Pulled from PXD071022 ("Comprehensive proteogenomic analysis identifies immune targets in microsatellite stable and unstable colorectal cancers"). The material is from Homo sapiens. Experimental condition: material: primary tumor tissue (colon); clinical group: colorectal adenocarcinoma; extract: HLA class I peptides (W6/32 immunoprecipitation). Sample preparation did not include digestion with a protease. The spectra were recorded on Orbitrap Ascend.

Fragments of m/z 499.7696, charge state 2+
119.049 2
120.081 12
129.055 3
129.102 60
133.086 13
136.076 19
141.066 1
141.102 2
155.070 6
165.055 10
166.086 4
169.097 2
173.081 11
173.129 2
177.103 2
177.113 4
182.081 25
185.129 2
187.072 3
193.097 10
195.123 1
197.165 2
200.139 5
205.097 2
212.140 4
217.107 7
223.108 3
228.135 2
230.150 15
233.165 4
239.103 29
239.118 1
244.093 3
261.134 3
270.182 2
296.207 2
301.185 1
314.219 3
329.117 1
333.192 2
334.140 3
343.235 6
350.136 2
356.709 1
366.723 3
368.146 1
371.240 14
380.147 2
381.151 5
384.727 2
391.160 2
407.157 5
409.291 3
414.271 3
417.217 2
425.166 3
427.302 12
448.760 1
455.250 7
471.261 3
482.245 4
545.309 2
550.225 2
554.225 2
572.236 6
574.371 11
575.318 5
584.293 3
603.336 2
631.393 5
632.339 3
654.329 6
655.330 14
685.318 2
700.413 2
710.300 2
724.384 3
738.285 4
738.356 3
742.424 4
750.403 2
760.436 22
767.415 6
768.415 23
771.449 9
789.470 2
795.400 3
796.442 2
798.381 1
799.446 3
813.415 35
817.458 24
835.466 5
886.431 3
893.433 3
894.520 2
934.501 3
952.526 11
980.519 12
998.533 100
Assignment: GKKLFGEGY [99%]
Modifications: none | Calculated monoisotopic mass: 997.5233 Da | Backbone bonds with an ion: 8 of 8 | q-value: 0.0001 | Source protein: Amyloid protein-binding protein 2 (APPBP2, Q92624) | Location: 502-510 | Taxon: Homo sapiens | Stretches of unproven order: none
Fragment assignments: 120.081 imm(F) | 136.076 imm(Y) | 169.097 b2-NH3 | 182.081 y1 | 239.103 y2 | 244.093 int GEG | 296.207 b3-H2O | 314.219 b3 | 334.140 int FGE | 350.136 y3-H2O | 368.146 y3 | 391.160 int FGEG | 407.157 y4-H2O | 409.291 b4-H2O | 425.166 y4 | 427.302 b4 | 471.261 y8++ | 554.225 y5-H2O | 572.236 y5 | 574.371 b5 | 631.393 b6 | 685.318 y6 | 742.424 b7-H2O | 760.436 b7 | 795.400 y7-H2O | 799.446 b8-H2O | 813.415 y7 | 817.458 b8 | 998.533 p
Probable co-eluting peptide: TKIATKMGF, charge 2, m/z 498.78; its peaks: 166.086 y1 | 223.108 y2 | 230.150 b2 | 343.235 b3 | 414.271 b4 | 482.245 y4 | 654.329 y6 | 767.415 y7